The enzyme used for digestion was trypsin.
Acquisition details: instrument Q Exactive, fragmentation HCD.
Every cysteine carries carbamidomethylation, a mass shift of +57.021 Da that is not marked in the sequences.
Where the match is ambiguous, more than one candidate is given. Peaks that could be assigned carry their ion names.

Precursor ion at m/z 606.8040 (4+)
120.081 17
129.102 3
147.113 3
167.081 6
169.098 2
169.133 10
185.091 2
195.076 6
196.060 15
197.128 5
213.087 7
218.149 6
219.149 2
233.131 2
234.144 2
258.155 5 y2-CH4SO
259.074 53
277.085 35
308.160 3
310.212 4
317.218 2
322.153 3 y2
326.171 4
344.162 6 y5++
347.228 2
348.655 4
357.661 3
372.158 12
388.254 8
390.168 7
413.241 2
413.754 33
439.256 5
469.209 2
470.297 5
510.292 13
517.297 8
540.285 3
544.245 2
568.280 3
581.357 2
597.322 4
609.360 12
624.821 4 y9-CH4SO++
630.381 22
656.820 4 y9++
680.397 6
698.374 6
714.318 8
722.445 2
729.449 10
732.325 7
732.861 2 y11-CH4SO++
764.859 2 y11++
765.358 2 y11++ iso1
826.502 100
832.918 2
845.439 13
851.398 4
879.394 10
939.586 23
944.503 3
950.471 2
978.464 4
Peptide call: QSLQAPATVTDWRPWLHDM[Oxidation]R [0.60]
Measured neutral mass: 2423.187 Da